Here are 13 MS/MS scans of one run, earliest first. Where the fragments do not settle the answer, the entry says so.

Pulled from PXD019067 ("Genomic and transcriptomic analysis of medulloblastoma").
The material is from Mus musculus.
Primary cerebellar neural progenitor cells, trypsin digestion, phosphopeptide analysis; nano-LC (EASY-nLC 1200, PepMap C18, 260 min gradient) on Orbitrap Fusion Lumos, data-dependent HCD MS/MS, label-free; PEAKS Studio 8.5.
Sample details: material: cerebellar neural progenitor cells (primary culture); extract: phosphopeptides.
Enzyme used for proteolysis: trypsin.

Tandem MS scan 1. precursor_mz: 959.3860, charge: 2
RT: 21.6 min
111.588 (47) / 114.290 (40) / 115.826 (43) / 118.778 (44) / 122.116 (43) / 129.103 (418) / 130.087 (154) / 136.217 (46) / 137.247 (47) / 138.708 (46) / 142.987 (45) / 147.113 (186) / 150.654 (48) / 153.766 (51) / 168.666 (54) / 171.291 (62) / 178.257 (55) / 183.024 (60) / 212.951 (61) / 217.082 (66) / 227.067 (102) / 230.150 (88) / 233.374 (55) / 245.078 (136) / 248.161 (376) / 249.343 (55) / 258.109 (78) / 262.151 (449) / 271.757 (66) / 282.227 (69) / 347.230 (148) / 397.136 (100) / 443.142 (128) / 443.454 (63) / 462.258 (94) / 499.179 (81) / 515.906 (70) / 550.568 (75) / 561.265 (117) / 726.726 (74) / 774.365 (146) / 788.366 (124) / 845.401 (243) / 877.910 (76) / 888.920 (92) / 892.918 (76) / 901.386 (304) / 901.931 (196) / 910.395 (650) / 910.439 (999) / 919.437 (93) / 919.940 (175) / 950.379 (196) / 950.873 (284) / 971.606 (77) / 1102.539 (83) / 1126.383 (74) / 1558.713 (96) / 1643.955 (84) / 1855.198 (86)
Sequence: EDTDQEEKAS(+79.97)NEDVTK, very high
Ions assigned: y1 +K 147.113, y2 +T 248.161, y3 +V 347.230, y4 +D 462.258, b2 +ED 245.078, y1-H2O 129.103, y1-NH3 130.087, y2-H2O 230.150, y7-H3PO4 774.365, y8-H3PO4 845.401, y10-H3PO4 1102.539, y14-H3PO4++ 788.366, b2-H2O 227.067, b4-H2O 443.142, a2 217.082, precursor-H3PO4++ 910.395, precursor-H2O++ 950.379, precursor-NH3++ 950.873

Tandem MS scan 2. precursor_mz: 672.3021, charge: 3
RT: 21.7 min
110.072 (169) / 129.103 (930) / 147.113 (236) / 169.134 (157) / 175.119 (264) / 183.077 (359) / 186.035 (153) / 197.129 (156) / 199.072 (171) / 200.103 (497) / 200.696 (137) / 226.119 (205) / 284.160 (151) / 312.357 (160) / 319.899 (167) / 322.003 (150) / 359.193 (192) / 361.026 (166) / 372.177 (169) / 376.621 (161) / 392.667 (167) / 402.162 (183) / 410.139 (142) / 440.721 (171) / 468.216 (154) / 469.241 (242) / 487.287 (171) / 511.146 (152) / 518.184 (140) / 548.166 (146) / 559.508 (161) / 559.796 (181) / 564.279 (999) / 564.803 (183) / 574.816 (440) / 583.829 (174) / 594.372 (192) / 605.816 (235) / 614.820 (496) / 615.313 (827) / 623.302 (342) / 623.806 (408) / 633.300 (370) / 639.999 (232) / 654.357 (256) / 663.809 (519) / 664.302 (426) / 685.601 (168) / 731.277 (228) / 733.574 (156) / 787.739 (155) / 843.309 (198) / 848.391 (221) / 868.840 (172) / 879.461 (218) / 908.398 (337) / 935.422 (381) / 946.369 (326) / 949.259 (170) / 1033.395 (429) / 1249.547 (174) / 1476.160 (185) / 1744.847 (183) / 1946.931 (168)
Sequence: AQGKPVSGQESSQS(+79.97)PYER, high
Ions assigned: y1 +R 175.119, y4 +PYE 564.279, y5 +S(+79.97) 731.277, y7 +SQ 946.369, y8 +S 1033.395, y16++ 908.398, b2 +AQ 200.103, y5-H3PO4 633.300, y7-H3PO4 848.391, y8-H3PO4 935.422, y8-H3PO4++ 468.216, y11-H3PO4 1249.547, b2-NH3 183.077, PVS internal 284.160, SGQE internal 402.162, PVSGQ internal 469.241

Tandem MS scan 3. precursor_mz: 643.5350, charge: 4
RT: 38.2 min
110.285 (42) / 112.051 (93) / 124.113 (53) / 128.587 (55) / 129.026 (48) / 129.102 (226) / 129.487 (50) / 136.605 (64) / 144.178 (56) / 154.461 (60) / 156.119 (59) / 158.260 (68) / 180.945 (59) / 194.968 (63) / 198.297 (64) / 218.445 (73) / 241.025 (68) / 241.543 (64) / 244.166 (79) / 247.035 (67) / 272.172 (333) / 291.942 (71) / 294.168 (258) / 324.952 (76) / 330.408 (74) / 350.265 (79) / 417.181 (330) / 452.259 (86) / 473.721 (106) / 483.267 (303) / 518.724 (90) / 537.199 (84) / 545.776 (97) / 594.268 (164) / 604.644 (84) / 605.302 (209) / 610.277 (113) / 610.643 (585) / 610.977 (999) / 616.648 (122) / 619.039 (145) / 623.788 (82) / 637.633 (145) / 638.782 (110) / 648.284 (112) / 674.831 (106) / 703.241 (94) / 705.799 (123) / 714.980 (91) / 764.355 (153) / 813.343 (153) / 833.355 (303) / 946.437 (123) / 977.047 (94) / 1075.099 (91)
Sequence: RHPPDDDLSQDSPEQEASKS(+79.97)PR, low; or RHPPDDDLSQDS(+79.97)PEQEASKSPR, very low; or RHPPDDDLSQDSPEQEAS(+79.97)KSPR, very low
Positional isomers that this scan does not fully resolve.
Ions assigned, taking the likeliest candidate: y2 +PR 272.172, y11++ 648.284, y12++ +D 705.799, y14++ +SQ 813.343, b2 +RH 294.168, b7 833.355, b7++ 417.181, b8 +L 946.437, b8++ 473.721, b11++ +SQD 638.782, y14-H3PO4++ 764.355, precursor-H3PO4++++ 619.039

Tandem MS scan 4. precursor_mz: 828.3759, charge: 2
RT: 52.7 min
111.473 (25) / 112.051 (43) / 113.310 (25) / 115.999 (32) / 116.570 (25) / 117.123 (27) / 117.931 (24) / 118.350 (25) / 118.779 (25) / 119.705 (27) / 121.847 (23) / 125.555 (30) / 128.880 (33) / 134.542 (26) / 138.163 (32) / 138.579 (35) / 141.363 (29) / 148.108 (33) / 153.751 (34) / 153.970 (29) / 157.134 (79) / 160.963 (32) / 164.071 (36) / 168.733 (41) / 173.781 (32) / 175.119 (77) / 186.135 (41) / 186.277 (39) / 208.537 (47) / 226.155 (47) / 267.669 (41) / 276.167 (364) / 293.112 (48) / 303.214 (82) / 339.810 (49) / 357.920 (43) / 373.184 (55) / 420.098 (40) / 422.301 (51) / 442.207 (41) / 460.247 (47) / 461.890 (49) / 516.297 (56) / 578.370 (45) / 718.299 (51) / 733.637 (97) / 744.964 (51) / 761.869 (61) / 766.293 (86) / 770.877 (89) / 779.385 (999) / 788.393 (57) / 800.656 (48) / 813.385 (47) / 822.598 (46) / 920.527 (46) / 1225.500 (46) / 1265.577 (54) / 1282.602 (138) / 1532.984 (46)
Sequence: RSES(+79.97)SGNLPSVADTR, low; or RSESS(+79.97)GNLPSVADTR, very low; or RSESSGNLPS(+79.97)VADTR, very low; or RS(+79.97)ESSGNLPSVADTR, very low
Positional isomers that this scan does not fully resolve.
Ions assigned, taking the likeliest candidate: y1 +R 175.119, y2 +T 276.167, b3 +RSE 373.184, b12 1265.577, b4-H3PO4 442.207, b8-H3PO4 813.385, b13-H3PO4 1282.602, precursor-H3PO4++ 779.385

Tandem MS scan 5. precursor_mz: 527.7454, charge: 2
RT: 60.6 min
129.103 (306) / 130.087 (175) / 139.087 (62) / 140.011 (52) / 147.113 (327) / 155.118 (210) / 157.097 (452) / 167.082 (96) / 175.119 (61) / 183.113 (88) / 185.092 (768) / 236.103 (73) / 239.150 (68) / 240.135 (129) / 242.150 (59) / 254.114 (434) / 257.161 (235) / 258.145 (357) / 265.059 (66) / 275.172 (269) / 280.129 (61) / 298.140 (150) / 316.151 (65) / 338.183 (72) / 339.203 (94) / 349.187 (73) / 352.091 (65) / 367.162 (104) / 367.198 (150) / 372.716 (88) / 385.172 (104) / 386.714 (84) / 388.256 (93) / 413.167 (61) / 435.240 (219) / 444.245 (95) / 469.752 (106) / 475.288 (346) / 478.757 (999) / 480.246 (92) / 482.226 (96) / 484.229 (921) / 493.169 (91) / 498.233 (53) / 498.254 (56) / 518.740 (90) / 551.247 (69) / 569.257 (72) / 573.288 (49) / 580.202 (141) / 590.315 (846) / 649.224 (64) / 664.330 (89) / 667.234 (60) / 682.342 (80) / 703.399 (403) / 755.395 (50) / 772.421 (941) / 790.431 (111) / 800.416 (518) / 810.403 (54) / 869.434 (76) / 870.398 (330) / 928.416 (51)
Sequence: SPS(+79.97)IDSIQK, very high
Ions assigned: y1 +K 147.113, y2 +Q 275.172, y3 +I 388.256, y4 +S 475.288, y5 +D 590.315, y6 +I 703.399, y7 +S(+79.97) 870.398, y8++ +P 484.229, b2 +SP 185.092, b3 +S(+79.97) 352.091, b5 +ID 580.202, b6 +S 667.234, y1-H2O 129.103, y1-NH3 130.087, y2-H2O 257.161, y2-NH3 258.145, y5-NH3 573.288, y7-H3PO4 772.421, y7-H3PO4++ 386.714, y8-H3PO4++ 435.240, b2-H2O 167.082, b3-H3PO4 254.114, b4-H3PO4 367.198, b5-H3PO4 482.226, b6-H3PO4 569.257, b6-H2O 649.224, b7-H3PO4 682.342, b8-H3PO4 810.403, a2 157.097, precursor-H3PO4++ 478.757, precursor-H2O++ 518.740, IQ internal 242.150, PS(+79.97) internal 265.059, IDS-H2O internal 298.140, IDS internal 316.151, PS(+79.97)ID internal 493.169

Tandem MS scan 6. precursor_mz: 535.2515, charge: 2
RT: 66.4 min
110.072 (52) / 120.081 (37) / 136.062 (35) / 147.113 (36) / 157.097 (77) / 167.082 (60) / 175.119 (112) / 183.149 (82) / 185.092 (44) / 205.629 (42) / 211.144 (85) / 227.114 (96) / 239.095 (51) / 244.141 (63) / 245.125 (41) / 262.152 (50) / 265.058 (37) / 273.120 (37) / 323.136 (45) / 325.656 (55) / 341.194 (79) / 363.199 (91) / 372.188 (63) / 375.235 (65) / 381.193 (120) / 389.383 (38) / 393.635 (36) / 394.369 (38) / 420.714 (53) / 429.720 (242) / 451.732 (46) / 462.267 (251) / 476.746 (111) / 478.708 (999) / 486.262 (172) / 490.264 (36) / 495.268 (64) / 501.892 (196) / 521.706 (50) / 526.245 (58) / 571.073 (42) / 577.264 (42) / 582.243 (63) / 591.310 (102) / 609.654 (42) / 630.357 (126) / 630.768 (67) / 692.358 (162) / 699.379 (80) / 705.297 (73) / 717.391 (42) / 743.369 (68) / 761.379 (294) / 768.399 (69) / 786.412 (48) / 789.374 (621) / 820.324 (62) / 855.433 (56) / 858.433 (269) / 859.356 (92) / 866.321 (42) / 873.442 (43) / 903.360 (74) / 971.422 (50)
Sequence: LPS(+79.97)TESLSR, very high
Ions assigned: y1 +R 175.119, y2 +S 262.152, y3 +L 375.235, y4 +S 462.267, y5 +E 591.310, y6 +T 692.358, y7 +S(+79.97) 859.356, y8++ +P 478.708, b2 +LP 211.144, y2-H2O 244.141, y2-NH3 245.125, y7-H3PO4 761.379, y7-H3PO4++ 381.193, y8-H3PO4 858.433, y8-H3PO4++ 429.720, a2 183.149, precursor-H3PO4++ 486.262, precursor-H2O++ 526.245, PS(+79.97) internal 265.058

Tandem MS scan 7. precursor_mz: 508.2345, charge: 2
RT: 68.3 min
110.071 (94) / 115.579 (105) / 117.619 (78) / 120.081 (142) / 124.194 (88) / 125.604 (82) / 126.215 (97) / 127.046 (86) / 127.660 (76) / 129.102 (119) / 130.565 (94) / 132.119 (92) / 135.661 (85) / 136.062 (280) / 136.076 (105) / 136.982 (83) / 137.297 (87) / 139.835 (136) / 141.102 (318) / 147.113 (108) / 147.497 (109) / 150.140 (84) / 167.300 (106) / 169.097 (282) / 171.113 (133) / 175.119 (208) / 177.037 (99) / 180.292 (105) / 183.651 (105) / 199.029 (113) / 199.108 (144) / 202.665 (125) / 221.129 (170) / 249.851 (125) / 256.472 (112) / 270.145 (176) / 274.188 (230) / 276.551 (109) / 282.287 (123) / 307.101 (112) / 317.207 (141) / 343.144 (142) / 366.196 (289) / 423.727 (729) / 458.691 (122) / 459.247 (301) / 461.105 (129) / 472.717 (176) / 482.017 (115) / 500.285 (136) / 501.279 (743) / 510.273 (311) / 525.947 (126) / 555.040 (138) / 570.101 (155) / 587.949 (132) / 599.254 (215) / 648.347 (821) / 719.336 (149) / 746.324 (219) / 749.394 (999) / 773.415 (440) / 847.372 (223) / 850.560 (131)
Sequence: APTFSAS(+79.97)VR, low; or APTFS(+79.97)ASVR, low
Positional isomers that this scan does not fully resolve.
Ions assigned, taking the likeliest candidate: y1 +R 175.119, y2 +V 274.188, y5 +SAS(+79.97) 599.254, y6 +F 746.324, y7 +T 847.372, y8++ +P 472.717, b2 +AP 169.097, b3 +T 270.145, y5-H3PO4 501.279, y6-H3PO4 648.347, y7-H3PO4 749.394, y8-H3PO4++ 423.727, a2 141.102, precursor-H3PO4++ 459.247, PT-CO internal 171.113, PT internal 199.108, F immonium 120.081

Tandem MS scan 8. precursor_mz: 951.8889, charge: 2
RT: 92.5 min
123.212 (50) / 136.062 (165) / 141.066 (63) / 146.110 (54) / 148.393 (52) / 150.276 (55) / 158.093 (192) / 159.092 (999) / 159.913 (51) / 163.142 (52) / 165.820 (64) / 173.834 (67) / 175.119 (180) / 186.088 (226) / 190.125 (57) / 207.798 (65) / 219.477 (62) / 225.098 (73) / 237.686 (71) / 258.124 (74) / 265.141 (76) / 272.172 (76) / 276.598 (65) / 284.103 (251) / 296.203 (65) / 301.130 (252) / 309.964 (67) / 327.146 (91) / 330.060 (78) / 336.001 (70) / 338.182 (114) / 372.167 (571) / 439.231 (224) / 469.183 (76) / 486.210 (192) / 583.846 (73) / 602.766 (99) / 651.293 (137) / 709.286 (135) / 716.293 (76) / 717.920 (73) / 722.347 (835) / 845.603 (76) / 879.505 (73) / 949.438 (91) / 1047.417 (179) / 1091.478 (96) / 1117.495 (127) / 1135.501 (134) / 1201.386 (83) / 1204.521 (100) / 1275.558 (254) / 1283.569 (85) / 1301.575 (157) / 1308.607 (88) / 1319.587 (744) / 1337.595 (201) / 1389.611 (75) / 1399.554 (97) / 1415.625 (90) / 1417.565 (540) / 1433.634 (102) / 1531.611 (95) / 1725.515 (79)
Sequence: NAWNPSGEGTS(+79.97)PGETYR, high; or NAWNPSGEGT(+79.97)SPGETYR, very low
Positional isomers that this scan does not fully resolve.
Ions assigned, taking the likeliest candidate: y1 +R 175.119, y2 +Y 338.182, y3 +T 439.231, y6 +PGE 722.347, y9 +GTS(+79.97) 1047.417, y13 1417.565, y13++ 709.286, y14 +N 1531.611, b2 +NA 186.088, b3 +W 372.167, b4 +N 486.210, y9-H3PO4 949.438, y11-H3PO4 1135.501, y13-H3PO4 1319.587, y13-H2O 1399.554, y14-H3PO4 1433.634, b4-NH3 469.183, a2 158.093, AW internal 258.124, WN internal 301.130, W immonium 159.092

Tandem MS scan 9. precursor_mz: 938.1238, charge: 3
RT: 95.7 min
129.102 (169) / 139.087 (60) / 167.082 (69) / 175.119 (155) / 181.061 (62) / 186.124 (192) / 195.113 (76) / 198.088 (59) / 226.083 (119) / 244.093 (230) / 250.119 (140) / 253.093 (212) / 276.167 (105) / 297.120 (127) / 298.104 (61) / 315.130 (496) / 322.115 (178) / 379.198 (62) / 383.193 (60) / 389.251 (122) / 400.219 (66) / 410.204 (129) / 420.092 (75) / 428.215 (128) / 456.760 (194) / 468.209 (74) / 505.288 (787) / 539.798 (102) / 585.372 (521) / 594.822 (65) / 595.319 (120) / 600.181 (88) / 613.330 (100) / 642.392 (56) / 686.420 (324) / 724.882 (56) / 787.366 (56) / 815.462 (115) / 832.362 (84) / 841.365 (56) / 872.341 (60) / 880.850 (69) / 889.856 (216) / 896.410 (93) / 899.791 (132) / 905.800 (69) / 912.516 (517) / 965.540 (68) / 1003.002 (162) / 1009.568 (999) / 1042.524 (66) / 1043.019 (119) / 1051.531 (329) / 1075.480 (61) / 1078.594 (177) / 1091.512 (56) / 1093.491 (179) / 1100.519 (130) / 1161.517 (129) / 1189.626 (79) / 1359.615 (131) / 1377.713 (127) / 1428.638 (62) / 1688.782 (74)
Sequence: QDAIGKPPPSSTSAGNQS(+79.97)PPETPVLTR, very high
Ions assigned: y1 +R 175.119, y2 +T 276.167, y3 +L 389.251, y5 +PV 585.372, y6 +T 686.420, y7 +E 815.462, y8 +P 912.516, y8++ 456.760, y9 +P 1009.568, y9++ 505.288, y21++ 1100.519, b2 +QD 244.093, b3 +A 315.130, b4 +I 428.215, b6 +GK 613.330, y3-H2O++ 186.124, y10-H3PO4 1078.594, y10-H3PO4++ 539.798, y13-H3PO4 1377.713, y14-H3PO4++ 724.882, y20-H3PO4++ 1003.002, y21-H3PO4++ 1051.531, y21-H2O++ 1091.512, b2-H2O 226.083, b3-H2O 297.120, b3-NH3 298.104, b4-H2O 410.204, b5-NH3 468.209, b6-H2O 595.319, a4 400.219, PP internal 195.113, PPPS internal 379.198

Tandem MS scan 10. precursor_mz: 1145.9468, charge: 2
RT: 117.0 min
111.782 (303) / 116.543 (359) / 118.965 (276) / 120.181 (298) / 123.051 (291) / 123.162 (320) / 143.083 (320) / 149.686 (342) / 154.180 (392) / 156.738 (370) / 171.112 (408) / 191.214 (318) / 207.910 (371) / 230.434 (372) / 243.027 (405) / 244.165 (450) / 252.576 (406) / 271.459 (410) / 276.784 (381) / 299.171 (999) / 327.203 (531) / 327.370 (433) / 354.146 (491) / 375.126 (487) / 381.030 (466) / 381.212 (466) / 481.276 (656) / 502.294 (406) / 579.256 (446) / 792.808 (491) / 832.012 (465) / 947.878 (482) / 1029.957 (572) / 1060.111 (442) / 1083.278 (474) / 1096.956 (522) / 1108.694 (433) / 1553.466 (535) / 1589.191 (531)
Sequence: VAQVLS(+79.97)C(+57.02)EGEDEDEAPGT(+79.97)PK, high
Ions assigned: y2 +PK 244.165, y5 +PGT(+79.97) 579.256, b2 +VA 171.112, b3 +Q 299.171, y3-H3PO4 327.203, y5-H3PO4 481.276, y17-H3PO4++ 947.878, b4-NH3 381.212, precursor-H3PO4++ 1096.956

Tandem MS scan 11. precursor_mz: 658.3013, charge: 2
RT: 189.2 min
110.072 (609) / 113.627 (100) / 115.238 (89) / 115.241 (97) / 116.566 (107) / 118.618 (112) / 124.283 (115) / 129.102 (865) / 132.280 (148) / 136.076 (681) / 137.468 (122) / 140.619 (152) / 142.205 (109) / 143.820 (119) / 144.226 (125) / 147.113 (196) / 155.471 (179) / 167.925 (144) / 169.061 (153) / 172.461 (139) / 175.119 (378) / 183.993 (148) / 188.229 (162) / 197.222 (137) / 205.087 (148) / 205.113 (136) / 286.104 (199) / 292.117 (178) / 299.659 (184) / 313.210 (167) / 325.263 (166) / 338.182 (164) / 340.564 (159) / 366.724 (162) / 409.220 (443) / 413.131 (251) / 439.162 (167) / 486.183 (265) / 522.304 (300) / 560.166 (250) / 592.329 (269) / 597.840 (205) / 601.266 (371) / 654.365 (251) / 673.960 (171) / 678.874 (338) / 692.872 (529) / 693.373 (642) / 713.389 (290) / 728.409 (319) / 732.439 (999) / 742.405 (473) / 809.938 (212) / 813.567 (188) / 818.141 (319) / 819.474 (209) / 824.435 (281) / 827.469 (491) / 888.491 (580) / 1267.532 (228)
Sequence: (+42.01)-ASES(+79.97)SPLLAYR, high
Ions assigned: y1 +R 175.119, y2 +Y 338.182, y3 +A 409.220, y4 +L 522.304, y6 +PL 732.439, y6++ 366.724, y7 +S 819.474, y8-H3PO4 888.491, b5-H3PO4 486.183, Y immonium 136.076

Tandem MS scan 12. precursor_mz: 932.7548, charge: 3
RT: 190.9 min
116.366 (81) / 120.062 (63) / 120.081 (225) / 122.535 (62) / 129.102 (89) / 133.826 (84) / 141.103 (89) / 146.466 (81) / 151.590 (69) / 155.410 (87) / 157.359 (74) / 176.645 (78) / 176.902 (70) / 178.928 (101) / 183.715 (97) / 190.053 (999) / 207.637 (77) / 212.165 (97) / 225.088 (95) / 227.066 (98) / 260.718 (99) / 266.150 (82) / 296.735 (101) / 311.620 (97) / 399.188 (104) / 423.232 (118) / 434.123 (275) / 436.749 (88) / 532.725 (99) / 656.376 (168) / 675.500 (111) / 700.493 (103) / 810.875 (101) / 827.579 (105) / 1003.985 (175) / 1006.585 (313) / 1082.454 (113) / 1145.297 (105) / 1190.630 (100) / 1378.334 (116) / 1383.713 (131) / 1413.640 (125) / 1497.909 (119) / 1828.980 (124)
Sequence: (+42.01)-M(+15.99)EDIDQSSLVSSSADS(+79.97)PPRPPPAFK, moderate
Ions assigned: y6 656.376, y9 +PPR 1006.585, y15++ 810.875, y19++ 1003.985, b1 +(+42.01)-M(+15.99) 190.053, b3 +ED 434.123, y1-H2O 129.102, y11-H3PO4 1190.630, PPA internal 266.150, F immonium 120.081

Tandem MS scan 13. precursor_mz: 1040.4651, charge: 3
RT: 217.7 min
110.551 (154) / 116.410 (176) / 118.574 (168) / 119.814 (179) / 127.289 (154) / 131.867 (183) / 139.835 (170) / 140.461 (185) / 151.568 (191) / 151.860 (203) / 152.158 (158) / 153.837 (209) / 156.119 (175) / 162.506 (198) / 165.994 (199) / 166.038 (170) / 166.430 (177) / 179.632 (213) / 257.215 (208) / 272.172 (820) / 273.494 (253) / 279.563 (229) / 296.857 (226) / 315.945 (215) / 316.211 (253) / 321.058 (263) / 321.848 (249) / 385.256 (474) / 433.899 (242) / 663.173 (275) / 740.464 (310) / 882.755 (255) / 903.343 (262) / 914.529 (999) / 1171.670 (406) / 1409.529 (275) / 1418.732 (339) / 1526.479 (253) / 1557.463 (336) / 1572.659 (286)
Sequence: DSS(+79.97)QESQSGTVSDAELSC(+57.02)SGISSLEILPR, very low; or DS(+79.97)SQESQSGTVSDAELSC(+57.02)SGISSLEILPR, very low; or DSSQES(+79.97)QSGTVSDAELSC(+57.02)SGISSLEILPR, very low; or DSSQESQS(+79.97)GTVSDAELSC(+57.02)SGISSLEILPR, very low
Positional isomers that this scan does not fully resolve.
Ions assigned, taking the likeliest candidate: y2 +PR 272.172, y3 +L 385.256, y6 +LEI 740.464, y8 +SS 914.529, y11 +SGI 1171.670, y13 +SC(+57.02) 1418.732